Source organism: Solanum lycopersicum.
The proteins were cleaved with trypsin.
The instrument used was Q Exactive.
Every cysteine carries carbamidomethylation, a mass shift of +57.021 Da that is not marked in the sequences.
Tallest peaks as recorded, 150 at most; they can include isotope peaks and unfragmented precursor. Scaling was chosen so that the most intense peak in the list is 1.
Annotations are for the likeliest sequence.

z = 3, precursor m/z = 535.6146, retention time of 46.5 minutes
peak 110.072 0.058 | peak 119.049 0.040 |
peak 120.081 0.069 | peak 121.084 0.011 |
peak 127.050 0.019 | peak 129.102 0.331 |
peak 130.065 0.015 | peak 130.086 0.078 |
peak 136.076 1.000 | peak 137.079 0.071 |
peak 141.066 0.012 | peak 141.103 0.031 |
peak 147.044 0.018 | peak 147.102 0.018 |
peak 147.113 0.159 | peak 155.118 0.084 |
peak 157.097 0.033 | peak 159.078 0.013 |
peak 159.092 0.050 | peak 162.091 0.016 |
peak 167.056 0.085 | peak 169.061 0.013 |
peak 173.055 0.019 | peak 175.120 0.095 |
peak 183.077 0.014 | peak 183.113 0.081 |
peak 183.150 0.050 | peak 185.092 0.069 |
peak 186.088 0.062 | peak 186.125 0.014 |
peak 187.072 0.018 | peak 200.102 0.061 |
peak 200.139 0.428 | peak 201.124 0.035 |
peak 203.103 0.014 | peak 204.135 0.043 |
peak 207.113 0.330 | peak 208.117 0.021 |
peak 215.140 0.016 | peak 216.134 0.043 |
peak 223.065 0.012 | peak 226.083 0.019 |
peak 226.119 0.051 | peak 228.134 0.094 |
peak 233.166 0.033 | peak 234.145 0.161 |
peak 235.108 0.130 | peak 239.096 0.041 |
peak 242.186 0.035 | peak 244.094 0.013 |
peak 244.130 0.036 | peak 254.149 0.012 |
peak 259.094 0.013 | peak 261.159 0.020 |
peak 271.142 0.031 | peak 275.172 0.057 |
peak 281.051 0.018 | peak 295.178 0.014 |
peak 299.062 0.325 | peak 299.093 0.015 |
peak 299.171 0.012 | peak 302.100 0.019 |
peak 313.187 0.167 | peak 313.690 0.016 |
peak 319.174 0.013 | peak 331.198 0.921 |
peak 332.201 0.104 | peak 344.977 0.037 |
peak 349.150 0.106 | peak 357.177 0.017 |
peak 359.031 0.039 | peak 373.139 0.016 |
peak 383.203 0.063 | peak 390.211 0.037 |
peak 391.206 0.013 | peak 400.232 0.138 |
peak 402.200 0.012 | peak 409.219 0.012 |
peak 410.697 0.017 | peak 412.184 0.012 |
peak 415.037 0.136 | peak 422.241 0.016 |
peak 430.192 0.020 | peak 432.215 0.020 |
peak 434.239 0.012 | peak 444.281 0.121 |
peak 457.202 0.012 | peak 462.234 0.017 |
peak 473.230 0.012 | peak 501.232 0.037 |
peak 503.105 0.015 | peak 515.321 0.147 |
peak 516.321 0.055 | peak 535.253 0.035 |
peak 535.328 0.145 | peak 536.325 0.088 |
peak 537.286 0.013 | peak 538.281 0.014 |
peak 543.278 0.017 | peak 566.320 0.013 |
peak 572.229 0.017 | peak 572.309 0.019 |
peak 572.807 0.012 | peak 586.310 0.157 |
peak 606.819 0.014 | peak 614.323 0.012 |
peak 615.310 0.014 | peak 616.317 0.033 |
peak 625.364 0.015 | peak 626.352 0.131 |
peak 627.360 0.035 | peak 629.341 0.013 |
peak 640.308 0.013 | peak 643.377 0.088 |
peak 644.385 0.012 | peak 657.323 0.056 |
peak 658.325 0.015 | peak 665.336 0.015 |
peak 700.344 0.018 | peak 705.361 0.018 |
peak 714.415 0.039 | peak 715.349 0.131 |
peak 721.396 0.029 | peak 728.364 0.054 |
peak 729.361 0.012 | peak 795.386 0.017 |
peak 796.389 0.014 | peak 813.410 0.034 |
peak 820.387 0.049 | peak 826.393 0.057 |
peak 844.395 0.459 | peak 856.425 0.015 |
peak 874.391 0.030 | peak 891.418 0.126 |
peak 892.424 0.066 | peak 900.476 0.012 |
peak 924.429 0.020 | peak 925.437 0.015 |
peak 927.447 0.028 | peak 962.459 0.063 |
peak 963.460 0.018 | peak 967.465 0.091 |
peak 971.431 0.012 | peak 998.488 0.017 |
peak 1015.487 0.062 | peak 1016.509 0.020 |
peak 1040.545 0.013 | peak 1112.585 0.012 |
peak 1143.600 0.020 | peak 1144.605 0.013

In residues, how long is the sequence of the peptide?
15 amino acid residues.

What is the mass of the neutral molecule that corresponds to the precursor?
It is 1603.822 Da, since (m/z − 1.00728) × 3 gives that value.

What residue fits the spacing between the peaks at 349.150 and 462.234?
Observed difference: 113.084. Matching residue: leucine or isoleucine (L/I). Residue mass: 113.084.

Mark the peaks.
147.113	y1
234.145	y2
331.198	y3
444.281	y4
515.321	y5
643.377	y6
714.415	y7
900.476	y9
1143.600	y11
572.309	y11++
721.396	y14++
235.108	b2
349.150	b3
462.234	b4
705.361	b6
820.387	b7
410.697	b7++
891.418	b8
962.459	b9
129.102	y1-H2O
130.086	y1-NH3
216.134	y2-H2O
313.187	y3-H2O
157.097	y3-H2O++
625.364	y6-H2O
626.352	y6-NH3
998.488	y10-NH3
874.391	b8-NH3
207.113	a2
434.239	a4
159.078	internal DA-CO
185.092	internal PS
186.088	internal AN
187.072	internal DA
200.102	internal AQ
242.186	internal LK
244.130	internal KD
271.142	internal AAQ
299.171	internal ANL
302.100	internal DDA
430.192	internal KDDA
136.076	imm(Y)
137.079	imm(Y) iso1
208.117	a2 iso1
332.201	y3 iso1
516.321	y5 iso1
572.807	y11++ iso1
627.360	y6-NH3 iso1
644.385	y6 iso1
892.424	b8 iso1
963.460	b9 iso1
1144.605	y11 iso1

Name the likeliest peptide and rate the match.
YANLKDDAAQALPSK
Reliability: 0.99
Apparently also in the isolation window: NIEEWPQR, 2+, precursor 536.26. Ions: y1 175.120, b2 228.134, b3 357.177, y3 400.232, y4 586.310, y5 715.349, y6 844.395